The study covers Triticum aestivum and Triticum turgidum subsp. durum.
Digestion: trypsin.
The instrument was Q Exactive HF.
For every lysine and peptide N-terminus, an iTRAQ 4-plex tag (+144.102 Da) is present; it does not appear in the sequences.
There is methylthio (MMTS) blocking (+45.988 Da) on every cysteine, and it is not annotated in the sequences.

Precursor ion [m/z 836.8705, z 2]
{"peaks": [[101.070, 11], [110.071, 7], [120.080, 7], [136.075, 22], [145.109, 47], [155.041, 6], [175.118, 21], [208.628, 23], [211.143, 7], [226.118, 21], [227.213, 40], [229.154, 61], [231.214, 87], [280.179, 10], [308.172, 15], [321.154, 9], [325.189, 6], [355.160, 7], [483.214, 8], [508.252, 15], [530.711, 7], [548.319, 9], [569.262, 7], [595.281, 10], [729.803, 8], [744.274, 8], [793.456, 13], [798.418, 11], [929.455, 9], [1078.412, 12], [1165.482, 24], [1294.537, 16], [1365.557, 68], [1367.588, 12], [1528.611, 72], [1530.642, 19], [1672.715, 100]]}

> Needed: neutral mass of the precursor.
The calculation (m/z − 1.00728) × 2 returns 1671.726 Da.

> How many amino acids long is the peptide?
12 residues long.

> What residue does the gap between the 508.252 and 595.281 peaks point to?
The gap comes to 87.029. The residue that fits is serine (S), residue mass 87.032.

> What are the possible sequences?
{"YAESCMYSPIYR": "98%"}

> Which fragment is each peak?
{"175.12": "y(1)", "548.32": "y(4)", "798.42": "y(6)", "929.46": "y(7)", "1165.48": "y(9)", "1294.54": "y(10)", "1365.56": "y(11)", "308.17": "b(1)", "508.25": "b(3)", "595.28": "b(4)", "744.27": "b(5)", "321.15": "y(2)-NH3", "280.18": "a(1)", "136.08": "immonium Y", "145.11": "whole tag"}

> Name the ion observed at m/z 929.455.
Assignment for m/z 929.455: y(7), i.e. the last 7 residues (MYSPIYR), charge 1+.

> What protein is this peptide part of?
Malic enzyme (TRITD_3Av1G186350, A0A9R0RPR7, Triticum turgidum), residues 645 to 656; it is shared, with other genes numbering 9.

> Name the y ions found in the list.
y1, y4, y6, y7, y9, y10 and y11.

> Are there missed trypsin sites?
None were missed.